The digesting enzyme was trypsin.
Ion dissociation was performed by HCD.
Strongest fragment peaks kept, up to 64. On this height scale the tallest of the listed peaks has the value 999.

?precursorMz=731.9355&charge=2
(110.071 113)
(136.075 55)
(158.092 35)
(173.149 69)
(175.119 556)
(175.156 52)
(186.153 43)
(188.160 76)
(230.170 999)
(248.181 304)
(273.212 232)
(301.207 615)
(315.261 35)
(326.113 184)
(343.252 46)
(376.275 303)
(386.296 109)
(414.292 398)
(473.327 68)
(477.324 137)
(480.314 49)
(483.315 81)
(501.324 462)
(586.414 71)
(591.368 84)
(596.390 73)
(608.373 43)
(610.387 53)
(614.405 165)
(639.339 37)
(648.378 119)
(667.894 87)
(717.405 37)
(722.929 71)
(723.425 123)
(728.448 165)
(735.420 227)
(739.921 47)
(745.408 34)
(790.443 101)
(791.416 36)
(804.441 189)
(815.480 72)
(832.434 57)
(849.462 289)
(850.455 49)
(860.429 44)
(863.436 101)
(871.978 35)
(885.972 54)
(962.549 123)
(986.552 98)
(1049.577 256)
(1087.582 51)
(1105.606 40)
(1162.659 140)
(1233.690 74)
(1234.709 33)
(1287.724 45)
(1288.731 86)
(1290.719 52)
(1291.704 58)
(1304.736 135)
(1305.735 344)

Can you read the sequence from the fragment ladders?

The precursor sits at m/z 731.9355 with charge 2+, so the neutral mass is 1461.856 Da.

From a start of water plus a proton (19.018), the y ions read from the C-terminal end:
y1 376.275: +357.257 = K(+229.16)
y2 477.324: +101.049 = T
y3 591.368: +114.044 = N
y4 648.378: +57.010 = G
y5 735.420: +87.042 = S
y6 849.462: +114.042 = N
y7 962.549: +113.087 = L/I
y8 1049.577: +87.028 = S
y9 1162.659: +113.082 = L/I
Beyond the last y ion, up to the whole peptide (MH+): 300.20 = A with the terminal +229.16

Series: b; read from: N-terminus; start: a proton (1.007):
b1 301.207: +300.200 = A with the terminal +229.16
b2 414.292: +113.085 = L/I
b3 501.324: +87.032 = S
b4 614.405: +113.081 = L/I
b5 728.448: +114.043 = N
b6 815.480: +87.032 = S
b8 986.552: +171.072 = possibly G + N
b9 1087.582: +101.030 = T
Whole peptide (MH+, less water) minus the last b ion: 357.27 = K(+229.16)

The matched peptide is (tmt)-ALSINSGNTK(tmt), calculated mass 1461.856 Da. Telling L from I takes more than these masses.

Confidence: 99%
Matched peaks:
230.170  intact tag
273.212  a1
301.207  b1
376.275  y1
386.296  a2
414.292  b2
473.327  a3
477.324  y2
483.315  b3-H2O
501.324  b3
586.414  a4
591.368  y3
596.390  b4-H2O
614.405  b4
648.378  y4
717.405  y5-H2O
722.929  parent-H2O²⁺
723.425  parent-NH3²⁺
728.448  b5
735.420  y5
815.480  b6
832.434  y6-NH3
849.462  y6
962.549  y7
986.552  b8
1049.577  y8
1087.582  b9
1162.659  y9